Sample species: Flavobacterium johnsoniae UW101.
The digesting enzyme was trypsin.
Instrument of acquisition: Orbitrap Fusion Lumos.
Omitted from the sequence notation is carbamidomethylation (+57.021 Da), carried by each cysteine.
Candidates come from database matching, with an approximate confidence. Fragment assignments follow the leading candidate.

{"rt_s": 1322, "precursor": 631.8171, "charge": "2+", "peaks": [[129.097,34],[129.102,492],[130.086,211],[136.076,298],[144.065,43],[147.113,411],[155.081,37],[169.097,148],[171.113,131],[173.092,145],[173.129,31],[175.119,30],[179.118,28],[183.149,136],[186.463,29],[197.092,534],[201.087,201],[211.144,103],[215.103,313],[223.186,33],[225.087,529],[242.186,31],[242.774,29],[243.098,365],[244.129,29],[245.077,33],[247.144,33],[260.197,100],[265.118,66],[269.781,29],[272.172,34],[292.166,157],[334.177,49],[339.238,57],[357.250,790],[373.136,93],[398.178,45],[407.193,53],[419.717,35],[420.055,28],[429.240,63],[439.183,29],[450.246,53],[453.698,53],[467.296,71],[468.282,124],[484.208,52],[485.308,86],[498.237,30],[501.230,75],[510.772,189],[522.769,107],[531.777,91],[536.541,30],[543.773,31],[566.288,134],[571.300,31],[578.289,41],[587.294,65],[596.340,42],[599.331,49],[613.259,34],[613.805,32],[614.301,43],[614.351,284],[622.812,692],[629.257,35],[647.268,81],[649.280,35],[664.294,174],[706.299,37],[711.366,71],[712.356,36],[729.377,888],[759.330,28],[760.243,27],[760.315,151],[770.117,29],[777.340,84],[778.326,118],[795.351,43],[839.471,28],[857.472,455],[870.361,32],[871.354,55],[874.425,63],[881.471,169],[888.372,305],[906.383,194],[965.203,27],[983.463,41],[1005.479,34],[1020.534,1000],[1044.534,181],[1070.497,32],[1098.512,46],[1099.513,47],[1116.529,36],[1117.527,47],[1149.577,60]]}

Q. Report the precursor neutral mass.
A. Taking the proton mass 1.00728 off the m/z and then multiplying by 2 gives 1261.620 Da.

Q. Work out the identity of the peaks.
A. 1020.534 y8; 729.377 y6; 357.250 y3; 622.812 prec-H2O²⁺; 225.087 b2-H2O; 129.102 y1-H2O; 857.472 y7; 147.113 y1; 243.098 b2; 215.103 a2; 888.372 b7-H2O; 136.076 immonium Y; 614.351 y5; 130.086 y1-NH3; 906.383 b7; 510.772 y8²⁺; 292.166 YK internal; 760.315 b6-H2O; 183.149 PL-CO internal; 566.288 y9-H2O²⁺; 468.282 y4-NH3; 778.326 b6; 211.144 PL internal; 260.197 y2; 373.136 DEQ internal; 485.308 y4; 501.230 KDEQ internal; 467.296 y4-H2O; 711.366 y6-H2O; 429.240 y7²⁺; 1149.577 y9; 339.238 y3-H2O; 453.698 b7²⁺; 407.193 YKD internal; 1117.527 b9 iso1; 1099.513 b9-H2O iso1; 1098.512 b9-H2O; 596.340 y5-H2O; 712.356 y6-NH3; 1116.529 b9; 649.280 b5; 245.077 DE internal; 242.186 y2-H2O; 244.129 KD internal

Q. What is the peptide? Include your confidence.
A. {"[Acetyl]-AEYKDEQPLK": "good"}

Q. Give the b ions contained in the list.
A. b2, b5, b6, b7 and b9.

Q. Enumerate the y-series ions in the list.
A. y1, y2, y3, y4, y5, y6, y7, y8 and y9.

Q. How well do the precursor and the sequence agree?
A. Expected m/z 631.8168; deviation +0.5 ppm.